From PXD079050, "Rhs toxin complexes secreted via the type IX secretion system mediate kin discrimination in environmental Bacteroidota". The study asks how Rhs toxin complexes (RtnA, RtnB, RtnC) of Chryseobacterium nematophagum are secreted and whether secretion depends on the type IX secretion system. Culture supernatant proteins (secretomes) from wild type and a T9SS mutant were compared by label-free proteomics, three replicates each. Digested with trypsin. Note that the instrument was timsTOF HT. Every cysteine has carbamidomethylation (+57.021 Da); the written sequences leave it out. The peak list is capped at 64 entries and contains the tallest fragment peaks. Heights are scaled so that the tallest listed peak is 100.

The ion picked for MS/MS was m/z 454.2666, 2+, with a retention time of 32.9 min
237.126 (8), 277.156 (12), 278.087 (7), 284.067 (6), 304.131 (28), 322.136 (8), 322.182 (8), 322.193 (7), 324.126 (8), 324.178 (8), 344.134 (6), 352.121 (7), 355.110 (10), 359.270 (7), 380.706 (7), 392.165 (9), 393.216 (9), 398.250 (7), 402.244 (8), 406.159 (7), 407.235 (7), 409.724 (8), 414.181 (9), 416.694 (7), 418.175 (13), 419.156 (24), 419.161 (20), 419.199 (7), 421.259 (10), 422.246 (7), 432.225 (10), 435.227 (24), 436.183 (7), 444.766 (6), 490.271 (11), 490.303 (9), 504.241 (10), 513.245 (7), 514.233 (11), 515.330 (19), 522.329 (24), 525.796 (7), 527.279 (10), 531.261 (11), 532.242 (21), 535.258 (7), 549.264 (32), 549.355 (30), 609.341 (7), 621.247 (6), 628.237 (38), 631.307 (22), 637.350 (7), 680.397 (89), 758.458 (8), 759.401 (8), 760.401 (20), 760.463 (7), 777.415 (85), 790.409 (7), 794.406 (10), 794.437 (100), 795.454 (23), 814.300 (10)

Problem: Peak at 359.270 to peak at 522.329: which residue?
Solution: The residue mass of tyrosine (Y) is 163.063, which matches the gap of 163.059.

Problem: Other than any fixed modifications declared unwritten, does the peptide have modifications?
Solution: No modification to report.

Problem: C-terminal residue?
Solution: Lysine [K].

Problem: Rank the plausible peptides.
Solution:
#1 INGTYIVK, probable, 90%

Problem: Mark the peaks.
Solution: 359.270 y3, 522.329 y4, 680.397 y6, 794.437 y7, 549.264 b5, 777.415 y7-NH3, 531.261 b5-H2O, 532.242 b5-NH3, 435.227 int GTYI, 436.183 int NGTY

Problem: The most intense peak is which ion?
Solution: That's y7 at m/z 794.437, in other words the last 7 residues (NGTYIVK), charge 1+.